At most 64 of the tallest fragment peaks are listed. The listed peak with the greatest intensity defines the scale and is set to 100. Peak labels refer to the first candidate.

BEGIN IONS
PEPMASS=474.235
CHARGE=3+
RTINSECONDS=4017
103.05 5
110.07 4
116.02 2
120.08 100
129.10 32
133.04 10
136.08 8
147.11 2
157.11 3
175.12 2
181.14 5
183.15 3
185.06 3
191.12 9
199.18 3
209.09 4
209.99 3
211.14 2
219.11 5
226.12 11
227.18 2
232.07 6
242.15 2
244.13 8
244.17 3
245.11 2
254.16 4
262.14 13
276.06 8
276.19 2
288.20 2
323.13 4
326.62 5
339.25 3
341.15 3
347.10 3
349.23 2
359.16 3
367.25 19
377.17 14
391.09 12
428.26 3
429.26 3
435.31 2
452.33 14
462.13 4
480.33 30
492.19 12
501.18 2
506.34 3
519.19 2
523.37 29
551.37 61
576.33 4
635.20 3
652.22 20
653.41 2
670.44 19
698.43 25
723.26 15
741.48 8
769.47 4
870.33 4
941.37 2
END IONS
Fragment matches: 262.14 is y2; 377.17 is y3; 492.19 is y4; 652.22 is y5; 326.62 is y5++; 723.26 is y6; 870.33 is y7; 941.37 is y8; 254.16 is b2; 367.25 is b3; 480.33 is b4; 551.37 is b5; 276.19 is b5++; 698.43 is b6; 769.47 is b7; 244.13 is y2-H2O; 245.11 is y2-NH3; 359.16 is y3-H2O; 635.20 is y5-NH3; 349.23 is b3-H2O; 175.12 is b3-H2O++; 339.25 is a3; 452.33 is a4; 523.37 is a5; 670.44 is a6; 741.48 is a7; 183.15 is internal-PL-CO; 191.12 is internal-AF-CO; 199.18 is internal-LL-CO; 211.14 is internal-PL; 219.11 is internal-AF; 227.18 is internal-LL; 232.07 is internal-AC[Carbamidomethyl]; 276.06 is internal-C[Carbamidomethyl]D; 347.10 is internal-AC[Carbamidomethyl]D; 391.09 is internal-C[Carbamidomethyl]DD; 462.13 is internal-AC[Carbamidomethyl]DD; 519.19 is internal-C[Carbamidomethyl]DDK; 120.08 is F immonium; 133.04 is C(cam) immonium
Interpretation: RPLLAFAC[Carbamidomethyl]DDKD, confident
Modifications: carbamidomethylation on C8
Molecular formula: C61H97N17O20S
Theoretical neutral mass: 1419.6816 Da
Matched intensity: 81%
Species: Homo sapiens
Neutral mass: 1419.683 Da

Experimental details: The sample is from Homo sapiens. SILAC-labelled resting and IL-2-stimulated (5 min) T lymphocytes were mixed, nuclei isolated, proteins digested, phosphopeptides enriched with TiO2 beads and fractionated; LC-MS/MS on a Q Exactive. Recorded for this sample: material: T lymphocyte nuclei; extract: TiO2 phosphopeptide enrichment; silac mix: resting vs IL-2 stimulated 5 min. For these spectra the fragmentation method was HCD.